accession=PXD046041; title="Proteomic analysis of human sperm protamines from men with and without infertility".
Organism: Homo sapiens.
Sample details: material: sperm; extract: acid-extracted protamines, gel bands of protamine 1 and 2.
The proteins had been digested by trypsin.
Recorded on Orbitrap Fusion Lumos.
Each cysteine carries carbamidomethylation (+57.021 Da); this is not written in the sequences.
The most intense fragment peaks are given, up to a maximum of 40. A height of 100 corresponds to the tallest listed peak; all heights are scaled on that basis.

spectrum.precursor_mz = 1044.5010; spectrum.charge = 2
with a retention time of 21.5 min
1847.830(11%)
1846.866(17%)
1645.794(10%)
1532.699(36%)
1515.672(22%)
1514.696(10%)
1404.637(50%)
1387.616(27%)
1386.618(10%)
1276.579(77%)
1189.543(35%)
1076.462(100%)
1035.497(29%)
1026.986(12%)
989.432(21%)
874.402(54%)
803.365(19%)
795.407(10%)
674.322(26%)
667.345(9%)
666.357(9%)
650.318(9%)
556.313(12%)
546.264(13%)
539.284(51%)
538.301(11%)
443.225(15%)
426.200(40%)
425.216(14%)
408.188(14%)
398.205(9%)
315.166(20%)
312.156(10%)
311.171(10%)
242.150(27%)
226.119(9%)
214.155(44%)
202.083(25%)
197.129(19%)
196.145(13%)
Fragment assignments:
202.083	internal SN
214.155	a2+
242.150	b2+
311.171	b3-H2O+
312.156	b3-NH3+
315.166	internal ISN
425.216	b4-H2O+
426.200	b4-NH3+
443.225	b4+
538.301	b5-H2O+
539.284	b5-NH3+
546.264	y5+
556.313	b5+
666.357	b6-H2O+
667.345	b6-NH3+
674.322	y6+
795.407	b7-NH3+
803.365	y7+
874.402	y8+
989.432	y9+
1035.497	precursor-H2O++
1076.462	y10+
1189.543	y11+
1276.579	y12+
1386.618	y13-H2O+
1387.616	y13-NH3+
1404.637	y13+
1514.696	y14-H2O+
1515.672	y14-NH3+
1532.699	y14+
1645.794	y15+
1846.866	y17+
Best hit: QISNLQQSISDAEQRGENA [99%]
Mods: none
Error: -0.2 ppm
Share of listed intensity explained: 90%
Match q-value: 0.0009
Protein: Keratin, type II cytoskeletal 1 (KRT1, P04264)
Position in protein: 418-436
Residues the ladder does not order: Q1-I2, S3-N4, R15-A19